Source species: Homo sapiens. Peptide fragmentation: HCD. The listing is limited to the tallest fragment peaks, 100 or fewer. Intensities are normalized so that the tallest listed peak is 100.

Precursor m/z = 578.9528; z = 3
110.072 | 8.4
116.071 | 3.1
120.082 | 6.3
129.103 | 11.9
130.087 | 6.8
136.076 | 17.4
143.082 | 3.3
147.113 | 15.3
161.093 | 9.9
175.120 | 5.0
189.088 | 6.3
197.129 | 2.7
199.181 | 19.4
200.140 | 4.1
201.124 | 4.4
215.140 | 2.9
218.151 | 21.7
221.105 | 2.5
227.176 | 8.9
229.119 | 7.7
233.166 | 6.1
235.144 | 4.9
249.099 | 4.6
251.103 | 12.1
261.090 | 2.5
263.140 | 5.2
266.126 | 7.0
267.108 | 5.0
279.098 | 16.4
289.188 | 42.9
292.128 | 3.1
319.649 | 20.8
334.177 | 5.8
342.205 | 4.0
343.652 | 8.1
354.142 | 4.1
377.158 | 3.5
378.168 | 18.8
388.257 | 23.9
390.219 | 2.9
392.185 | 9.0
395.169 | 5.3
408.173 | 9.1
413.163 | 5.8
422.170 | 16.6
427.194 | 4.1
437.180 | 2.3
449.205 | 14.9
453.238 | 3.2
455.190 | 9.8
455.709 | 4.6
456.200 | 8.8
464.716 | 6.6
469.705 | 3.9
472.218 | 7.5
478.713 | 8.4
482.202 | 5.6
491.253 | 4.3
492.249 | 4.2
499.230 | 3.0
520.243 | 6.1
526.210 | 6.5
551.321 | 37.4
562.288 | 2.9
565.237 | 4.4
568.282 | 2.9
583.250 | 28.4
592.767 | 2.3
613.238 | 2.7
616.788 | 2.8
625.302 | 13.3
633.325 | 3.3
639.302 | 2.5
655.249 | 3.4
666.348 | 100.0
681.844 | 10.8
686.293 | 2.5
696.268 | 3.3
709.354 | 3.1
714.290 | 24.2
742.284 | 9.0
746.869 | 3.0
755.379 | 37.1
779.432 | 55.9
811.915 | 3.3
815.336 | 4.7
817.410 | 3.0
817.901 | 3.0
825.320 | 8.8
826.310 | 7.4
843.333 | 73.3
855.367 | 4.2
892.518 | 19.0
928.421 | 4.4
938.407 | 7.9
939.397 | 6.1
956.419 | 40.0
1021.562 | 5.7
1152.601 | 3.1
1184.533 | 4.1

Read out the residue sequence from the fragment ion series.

The 3+ precursor ion, m/z 578.9528, has neutral mass 1733.837 Da.

y series | from C-terminus | start H2O + H+ (19.018):
y1 147.113: +128.095 = K
y2 218.151: +71.038 = A
y3 289.188: +71.037 = A
y4 388.257: +99.069 = V
y5 551.321: +163.064 = Y
y6 666.348: +115.027 = D
y7 779.432: +113.084 = L/I
y8 892.518: +113.086 = L/I
y9 1021.562: +129.044 = E
y10 1152.601: +131.039 = M
End of the y ladder to MH+: 582.24 = unidentified residues

Reading the b ions from the N-terminus, with a proton (1.007) as the start:
b2 189.088: +188.081 = tentatively G + M, or S + T, order unknown
b4 455.190: +266.102 = tentatively E + H, order unknown
b5 583.250: +128.060 = Q
b6 714.290: +131.040 = M
b7 843.333: +129.043 = E
b8 956.419: +113.086 = L/I
b10 1184.533: +228.114 = tentatively D + L/I, or E + V, order unknown

These singly charged ions give only part of the sequence: <188.081><266.102>QMELLDYVAAK. Leu and Ile weigh the same, so both are written L.

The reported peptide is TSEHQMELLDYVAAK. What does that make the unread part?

The gap of 188.081 is TS, calculated 188.080.
The gap of 266.102 is EH, calculated 266.102.
The peptide's calculated mass is 1733.829 Da.

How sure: 99%
Peaks accounted for:
Imm-H: 110.07
y1-H2O+: 129.10
y1-NH3+: 130.09
Imm-Y: 136.08
internal AA: 143.08
y1+: 147.11
a2+: 161.09
b2+: 189.09
internal LL-CO: 199.18
y2-H2O+: 200.14
y2-NH3+: 201.12
y2+: 218.15
internal LL: 227.18
internal LD: 229.12
internal YV-CO: 235.14
internal EH-H2O: 249.10
internal DY-CO: 251.10
internal ME: 261.09
internal YV: 263.14
internal HQ: 266.13
internal EH: 267.11
internal DY: 279.10
y3+: 289.19
b5++: 292.13
internal YVA: 334.18
internal LLD: 342.21
internal SEH: 354.14
internal EHQ-H2O: 377.16
internal DYV: 378.17
y4+: 388.26
y7++: 390.22
internal LDY: 392.19
internal EHQ: 395.17
b7-H2O++: 413.16
b7++: 422.17
a4+: 427.19
b4-H2O+: 437.18
internal DYVA: 449.21
b4+: 455.19
b8-H2O++: 469.71
b8++: 478.71
internal SEHQ: 482.20
internal LDYV: 491.25
internal EHQM: 526.21
y5+: 551.32
b5-H2O+: 565.24
b5+: 583.25
b10++: 592.77
y6+: 666.35
a6+: 686.29
b6+: 714.29
y7+: 779.43
a7+: 815.34
b7-H2O+: 825.32
b7-NH3+: 826.31
b7+: 843.33
y8+: 892.52
a8+: 928.42
b8-H2O+: 938.41
b8-NH3+: 939.40
b8+: 956.42
y9+: 1021.56
y10+: 1152.60
b10+: 1184.53